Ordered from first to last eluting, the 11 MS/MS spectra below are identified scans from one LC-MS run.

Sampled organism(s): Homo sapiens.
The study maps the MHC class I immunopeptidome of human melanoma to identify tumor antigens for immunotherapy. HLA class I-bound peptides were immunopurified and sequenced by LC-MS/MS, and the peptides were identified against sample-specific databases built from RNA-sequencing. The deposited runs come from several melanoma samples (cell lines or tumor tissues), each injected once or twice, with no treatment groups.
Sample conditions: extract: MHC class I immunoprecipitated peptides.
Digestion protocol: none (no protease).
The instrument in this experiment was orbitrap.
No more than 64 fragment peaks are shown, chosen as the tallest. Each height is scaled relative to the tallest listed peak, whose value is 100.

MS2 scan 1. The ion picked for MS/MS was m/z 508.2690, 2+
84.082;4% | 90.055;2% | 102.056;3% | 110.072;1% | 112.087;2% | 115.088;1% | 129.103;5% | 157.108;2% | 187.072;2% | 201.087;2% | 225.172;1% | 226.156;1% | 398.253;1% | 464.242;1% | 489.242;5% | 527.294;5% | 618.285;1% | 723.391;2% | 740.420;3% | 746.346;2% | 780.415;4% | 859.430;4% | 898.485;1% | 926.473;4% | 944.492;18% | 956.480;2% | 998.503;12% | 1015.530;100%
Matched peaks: 90.055 -> y1 | 489.242 -> y5 | 618.285 -> y6 | 746.346 -> y7 | 859.430 -> y8 | 398.253 -> b3 | 527.294 -> b4 | 740.420 -> b6 | 201.087 -> y2-H2O | 723.391 -> b6-NH3 | 780.415 -> b7-NH3 | 1015.530 -> p | 102.056 -> imm E | 112.087 -> imm R-NH3
Candidate: RLQEGRGEA
Assignment confidence: 99%
Precursor mass error: +2.7 ppm | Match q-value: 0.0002 | Protein: GTP-binding protein 2 (GTPBP2, Q9BX10) | Protein positions: 92-100

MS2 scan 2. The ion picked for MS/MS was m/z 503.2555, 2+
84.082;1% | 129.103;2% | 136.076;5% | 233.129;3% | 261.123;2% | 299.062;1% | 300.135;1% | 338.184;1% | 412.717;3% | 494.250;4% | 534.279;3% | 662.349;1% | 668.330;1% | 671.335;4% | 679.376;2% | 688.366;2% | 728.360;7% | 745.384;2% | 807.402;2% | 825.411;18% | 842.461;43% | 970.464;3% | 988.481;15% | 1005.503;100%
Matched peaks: 338.184 -> y2 | 688.366 -> y5 | 745.384 -> y6 | 261.123 -> b2 | 668.330 -> b6 | 412.717 -> b7^2 | 534.279 -> y4-NH3 | 671.335 -> y5-NH3 | 728.360 -> y6-NH3 | 825.411 -> y7-NH3 | 300.135 -> b3-H2O | 807.402 -> b7-NH3 | 233.129 -> a2 | 494.250 -> p-H2O^2 | 1005.503 -> p | 136.076 -> imm Y
Candidate: YPGHGRRY
Assignment confidence: 99%
Precursor mass error: +2.4 ppm | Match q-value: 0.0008 | Protein: Large ribosomal subunit protein eL24 (RPL24, P83731) | Protein positions: 14-21

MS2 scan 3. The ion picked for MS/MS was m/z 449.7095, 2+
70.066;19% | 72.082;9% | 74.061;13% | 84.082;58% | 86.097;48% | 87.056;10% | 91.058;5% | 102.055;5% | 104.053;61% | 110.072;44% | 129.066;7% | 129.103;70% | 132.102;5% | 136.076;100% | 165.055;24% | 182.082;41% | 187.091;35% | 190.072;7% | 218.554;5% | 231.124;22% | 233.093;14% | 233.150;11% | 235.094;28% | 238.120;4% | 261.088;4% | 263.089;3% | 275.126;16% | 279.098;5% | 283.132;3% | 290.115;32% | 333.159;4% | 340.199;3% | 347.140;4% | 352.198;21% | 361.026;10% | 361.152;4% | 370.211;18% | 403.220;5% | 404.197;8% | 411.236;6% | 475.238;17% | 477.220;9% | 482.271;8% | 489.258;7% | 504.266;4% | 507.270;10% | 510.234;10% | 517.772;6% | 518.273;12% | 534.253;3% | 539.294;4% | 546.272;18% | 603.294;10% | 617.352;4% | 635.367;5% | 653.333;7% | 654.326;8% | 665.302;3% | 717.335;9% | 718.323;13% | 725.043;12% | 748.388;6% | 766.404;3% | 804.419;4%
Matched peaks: 182.082 -> y1 | 333.159 -> b3 | 404.197 -> b4 | 475.238 -> b5 | 238.120 -> b5^2 | 546.272 -> b6 | 603.294 -> b7 | 717.335 -> b8 | 279.098 -> y2-NH3 | 340.199 -> b4-CH4SO | 411.236 -> b5-CH4SO | 482.271 -> b6-CH4SO | 539.294 -> b7-CH4SO | 518.273 -> a6 | 290.115 -> M(+15.99)AA internal | 347.140 -> GM(+15.99)AA internal | 361.152 -> M(+15.99)AAA internal | 84.082 -> imm K-NH3 | 87.056 -> imm N | 104.053 -> imm M | 136.076 -> imm Y
Candidate: KGM(+15.99)AAAGNY
Assignment confidence: 99%
Precursor mass error: +3.3 ppm | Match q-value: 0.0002 | Protein: RNA-splicing ligase RtcB homolog (RTCB, Q9Y3I0) | Protein positions: 308-316

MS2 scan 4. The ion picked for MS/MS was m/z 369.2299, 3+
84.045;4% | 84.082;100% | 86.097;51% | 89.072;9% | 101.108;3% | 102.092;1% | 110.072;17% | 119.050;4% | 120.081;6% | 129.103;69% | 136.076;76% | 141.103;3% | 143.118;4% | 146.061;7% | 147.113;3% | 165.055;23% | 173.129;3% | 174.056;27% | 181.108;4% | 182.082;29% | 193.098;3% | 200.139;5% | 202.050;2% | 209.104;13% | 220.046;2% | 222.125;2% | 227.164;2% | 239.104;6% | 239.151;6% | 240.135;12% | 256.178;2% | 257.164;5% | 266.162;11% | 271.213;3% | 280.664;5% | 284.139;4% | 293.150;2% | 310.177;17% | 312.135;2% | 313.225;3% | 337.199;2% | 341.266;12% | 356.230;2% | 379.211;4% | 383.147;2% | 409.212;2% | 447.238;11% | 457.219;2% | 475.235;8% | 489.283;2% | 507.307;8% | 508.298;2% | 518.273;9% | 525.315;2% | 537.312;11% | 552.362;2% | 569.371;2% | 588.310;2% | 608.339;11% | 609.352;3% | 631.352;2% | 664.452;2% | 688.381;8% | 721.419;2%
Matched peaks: 182.082 -> y1 | 239.104 -> y2 | 409.212 -> y4 | 537.312 -> y5 | 608.339 -> y6 | 721.419 -> y7 | 489.283 -> y9^2 | 257.164 -> b2 | 569.371 -> b5 | 239.151 -> b2-H2O | 240.135 -> b2-NH3 | 120.081 -> b2-H2O^2 | 101.108 -> a1 | 313.225 -> KLA internal | 356.230 -> KIGG internal | 84.045 -> imm Q-NH3 | 84.082 -> imm K-NH3 | 86.097 -> imm L/I | 136.076 -> imm Y
Candidate: KQKLAKIGGY
Assignment confidence: 99%
Precursor mass error: +2.1 ppm | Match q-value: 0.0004

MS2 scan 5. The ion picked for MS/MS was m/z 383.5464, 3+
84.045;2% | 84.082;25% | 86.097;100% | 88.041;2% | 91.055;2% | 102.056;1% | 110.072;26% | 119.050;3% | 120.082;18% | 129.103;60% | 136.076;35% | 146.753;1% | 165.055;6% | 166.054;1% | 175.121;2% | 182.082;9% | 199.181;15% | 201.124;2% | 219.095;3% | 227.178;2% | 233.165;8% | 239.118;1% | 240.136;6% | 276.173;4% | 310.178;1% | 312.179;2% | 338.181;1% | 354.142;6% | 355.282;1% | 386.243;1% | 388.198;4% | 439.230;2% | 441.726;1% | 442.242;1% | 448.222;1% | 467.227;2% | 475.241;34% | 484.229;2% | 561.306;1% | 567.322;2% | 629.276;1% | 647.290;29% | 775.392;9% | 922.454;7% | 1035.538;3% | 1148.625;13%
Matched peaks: 182.082 -> y1 | 338.181 -> y2 | 475.241 -> y3 | 647.290 -> y5 | 775.392 -> y6 | 388.198 -> y6^2 | 922.454 -> y7 | 1035.538 -> y8 | 227.178 -> b2 | 629.276 -> y5-H2O | 199.181 -> a2 | 1148.625 -> p | 276.173 -> FK internal | 448.222 -> FKGD internal | 84.082 -> imm K-NH3 | 86.097 -> imm L/I | 88.041 -> imm D | 110.072 -> imm H | 120.082 -> imm F | 136.076 -> imm Y
Candidate: LLFKGDHRY
Assignment confidence: 99%
Precursor mass error: +3.1 ppm | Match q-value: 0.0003 | Protein: UDP-glucose:glycoprotein glucosyltransferase 1 (UGGT1, Q9NYU2) | Protein positions: 178-186

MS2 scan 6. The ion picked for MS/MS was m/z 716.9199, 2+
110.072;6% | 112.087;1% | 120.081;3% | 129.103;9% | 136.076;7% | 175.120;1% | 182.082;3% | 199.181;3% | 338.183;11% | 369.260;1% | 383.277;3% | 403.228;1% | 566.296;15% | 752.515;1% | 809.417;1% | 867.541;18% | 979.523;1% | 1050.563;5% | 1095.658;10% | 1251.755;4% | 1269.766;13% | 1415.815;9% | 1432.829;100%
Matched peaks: 182.082 -> y1 | 338.183 -> y2 | 566.296 -> y4 | 809.417 -> y6 | 979.523 -> y8 | 1050.563 -> y9 | 383.277 -> b3 | 752.515 -> b7 | 867.541 -> b8 | 1095.658 -> b10 | 1251.755 -> b11 | 199.181 -> a2 | 1432.829 -> p | 112.087 -> imm R-NH3 | 136.076 -> imm Y
Candidate: IIRAGIKDIDRY
Assignment confidence: 99%
Precursor mass error: +3.8 ppm | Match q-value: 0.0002 | Protein: Tetratricopeptide repeat protein 14 (TTC14, Q96N46) | Protein positions: 188-199

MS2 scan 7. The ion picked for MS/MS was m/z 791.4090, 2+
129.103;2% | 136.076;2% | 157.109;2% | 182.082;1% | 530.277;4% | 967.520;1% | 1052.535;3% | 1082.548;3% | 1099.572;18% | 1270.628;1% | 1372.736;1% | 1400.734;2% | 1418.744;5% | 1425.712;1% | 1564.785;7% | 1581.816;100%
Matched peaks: 182.082 -> y1 | 1052.535 -> y9 | 1425.712 -> y12 | 530.277 -> b4 | 1099.572 -> b9 | 1400.734 -> b12 | 967.520 -> b8-NH3 | 1082.548 -> b9-NH3 | 1270.628 -> b11-NH3 | 1372.736 -> a12 | 1581.816 -> p | 136.076 -> imm Y
Candidate: RMIEQRAVDTSLY
Assignment confidence: 90%
Precursor mass error: +3.4 ppm | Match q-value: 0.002 | Protein: Lysophosphatidic acid phosphatase type 6 (ACP6, Q9NPH0) | Protein positions: 275-287

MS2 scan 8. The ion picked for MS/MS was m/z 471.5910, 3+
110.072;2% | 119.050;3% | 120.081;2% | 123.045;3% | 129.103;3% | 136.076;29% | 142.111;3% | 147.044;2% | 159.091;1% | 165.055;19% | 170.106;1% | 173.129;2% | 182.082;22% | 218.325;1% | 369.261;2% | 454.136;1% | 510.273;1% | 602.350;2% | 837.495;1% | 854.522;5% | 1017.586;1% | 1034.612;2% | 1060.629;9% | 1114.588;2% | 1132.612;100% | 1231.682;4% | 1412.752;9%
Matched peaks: 182.082 -> y1 | 854.522 -> b7 | 1017.586 -> b8 | 1132.612 -> b9 | 1231.682 -> b10 | 837.495 -> b7-NH3 | 1412.752 -> p | 369.261 -> RIV internal | 136.076 -> imm Y
Candidate: ITRIVRDYDVY
Assignment confidence: 90%
Precursor mass error: +3.7 ppm | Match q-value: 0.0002

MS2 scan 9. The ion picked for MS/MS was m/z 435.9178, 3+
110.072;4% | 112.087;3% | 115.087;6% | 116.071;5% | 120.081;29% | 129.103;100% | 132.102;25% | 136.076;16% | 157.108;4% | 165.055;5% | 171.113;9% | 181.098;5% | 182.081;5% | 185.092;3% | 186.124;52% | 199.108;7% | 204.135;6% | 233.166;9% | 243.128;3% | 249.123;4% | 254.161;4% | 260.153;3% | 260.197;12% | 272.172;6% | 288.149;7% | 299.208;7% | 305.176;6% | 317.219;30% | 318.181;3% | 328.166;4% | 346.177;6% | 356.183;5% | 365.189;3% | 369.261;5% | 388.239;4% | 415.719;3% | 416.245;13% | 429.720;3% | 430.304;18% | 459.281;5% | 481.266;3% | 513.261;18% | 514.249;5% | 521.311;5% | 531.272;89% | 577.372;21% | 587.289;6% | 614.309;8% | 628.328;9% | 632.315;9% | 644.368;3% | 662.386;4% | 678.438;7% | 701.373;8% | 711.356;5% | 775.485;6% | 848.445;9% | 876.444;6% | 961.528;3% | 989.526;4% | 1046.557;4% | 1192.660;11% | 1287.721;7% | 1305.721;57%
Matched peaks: 132.102 -> y1 | 260.197 -> y2 | 317.219 -> y3 | 430.304 -> y4 | 577.372 -> y5 | 388.239 -> y7^2 | 288.149 -> b2 | 416.245 -> b3 | 531.272 -> b4 | 628.328 -> b5 | 365.189 -> b6^2 | 876.444 -> b7 | 989.526 -> b8 | 1046.557 -> b9 | 299.208 -> y3-H2O | 513.261 -> b4-H2O | 514.249 -> b4-NH3 | 711.356 -> b6-H2O | 356.183 -> b6-H2O^2 | 429.720 -> b7-H2O^2 | 260.153 -> a2 | 848.445 -> a7 | 961.528 -> a8 | 171.113 -> LG internal | 181.098 -> PT-H2O internal | 186.124 -> GK internal | 199.108 -> PT internal | 249.123 -> TF internal | 318.181 -> FLG internal | 328.166 -> PTF-H2O internal | 346.177 -> PTF internal | 112.087 -> imm R-NH3 | 120.081 -> imm F
Candidate: RMKDPTFLGKL
Assignment confidence: 99%
Precursor mass error: +3.1 ppm | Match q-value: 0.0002 | Protein: Protein TASOR 2 (TASOR2, Q5VWN6) | Protein positions: 229-239

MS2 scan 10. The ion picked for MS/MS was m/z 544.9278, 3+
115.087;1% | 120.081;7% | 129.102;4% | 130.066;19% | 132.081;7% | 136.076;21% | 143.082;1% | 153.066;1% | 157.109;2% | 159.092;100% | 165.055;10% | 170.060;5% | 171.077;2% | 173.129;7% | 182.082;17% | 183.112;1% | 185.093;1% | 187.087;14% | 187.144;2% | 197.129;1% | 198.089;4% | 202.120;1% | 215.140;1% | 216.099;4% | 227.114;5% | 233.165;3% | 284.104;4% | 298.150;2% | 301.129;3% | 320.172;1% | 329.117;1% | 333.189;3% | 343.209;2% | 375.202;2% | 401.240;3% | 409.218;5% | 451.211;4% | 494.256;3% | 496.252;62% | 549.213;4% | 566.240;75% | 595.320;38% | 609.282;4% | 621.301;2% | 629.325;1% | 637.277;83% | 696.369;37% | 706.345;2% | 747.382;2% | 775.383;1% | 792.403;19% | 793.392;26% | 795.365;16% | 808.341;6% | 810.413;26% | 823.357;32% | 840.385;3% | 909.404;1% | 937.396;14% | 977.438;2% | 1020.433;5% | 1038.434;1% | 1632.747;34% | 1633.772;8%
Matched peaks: 182.082 -> y1 | 409.218 -> y3 | 496.252 -> y4 | 595.320 -> y5 | 696.369 -> y6 | 810.413 -> y7 | 320.172 -> b2 | 451.211 -> b3 | 566.240 -> b4 | 637.277 -> b5 | 823.357 -> b6 | 937.396 -> b7 | 792.403 -> y7-H2O | 793.392 -> y7-NH3 | 549.213 -> b4-NH3 | 1020.433 -> b8-H2O | 609.282 -> a5 | 795.365 -> a6 | 909.404 -> a7 | 198.089 -> NT-H2O internal | 216.099 -> NT internal | 301.129 -> WN internal | 343.209 -> VSR internal | 136.076 -> imm Y | 159.092 -> imm W
Candidate: RYMDAWNTVSRAY
Assignment confidence: 99%
Precursor mass error: +6.2 ppm | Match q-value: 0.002 | Protein: Mitochondrial import inner membrane translocase subunit Tim13 (TIMM13, Q9Y5L4) | Protein positions: 72-84

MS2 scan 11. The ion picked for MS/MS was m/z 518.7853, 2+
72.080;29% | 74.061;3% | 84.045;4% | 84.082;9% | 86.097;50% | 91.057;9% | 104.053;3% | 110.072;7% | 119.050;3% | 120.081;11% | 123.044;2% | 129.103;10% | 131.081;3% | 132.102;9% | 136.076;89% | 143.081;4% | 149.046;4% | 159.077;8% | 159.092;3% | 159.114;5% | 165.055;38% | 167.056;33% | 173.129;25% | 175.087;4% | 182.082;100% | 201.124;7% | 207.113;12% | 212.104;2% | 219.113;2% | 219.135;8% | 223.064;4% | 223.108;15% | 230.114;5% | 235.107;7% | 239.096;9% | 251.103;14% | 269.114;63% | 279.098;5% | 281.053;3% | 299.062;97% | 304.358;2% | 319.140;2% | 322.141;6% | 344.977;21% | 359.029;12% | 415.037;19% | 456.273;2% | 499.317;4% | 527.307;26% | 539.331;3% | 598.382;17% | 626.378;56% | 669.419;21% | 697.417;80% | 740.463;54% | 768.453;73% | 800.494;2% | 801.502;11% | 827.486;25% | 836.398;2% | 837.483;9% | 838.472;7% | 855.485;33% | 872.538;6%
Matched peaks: 182.082 -> y1 | 269.114 -> y2 | 456.273 -> b3 | 527.307 -> b4 | 626.378 -> b5 | 697.417 -> b6 | 768.453 -> b7 | 855.485 -> b8 | 251.103 -> y2-H2O | 322.141 -> y3-H2O | 499.317 -> a4 | 598.382 -> a5 | 669.419 -> a6 | 827.486 -> a8 | 131.081 -> AS-CO internal | 143.081 -> AA internal | 159.077 -> AS internal | 212.104 -> AAS-H2O internal | 230.114 -> AAS internal | 72.080 -> imm V | 86.097 -> imm L/I | 136.076 -> imm Y | 159.092 -> imm W
Candidate: RLWAVAASY
Assignment confidence: 99%
Precursor mass error: +5.7 ppm | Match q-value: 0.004 | Protein: RNA polymerase II-associated protein 1 (RPAP1, Q9BWH6) | Protein positions: 676-684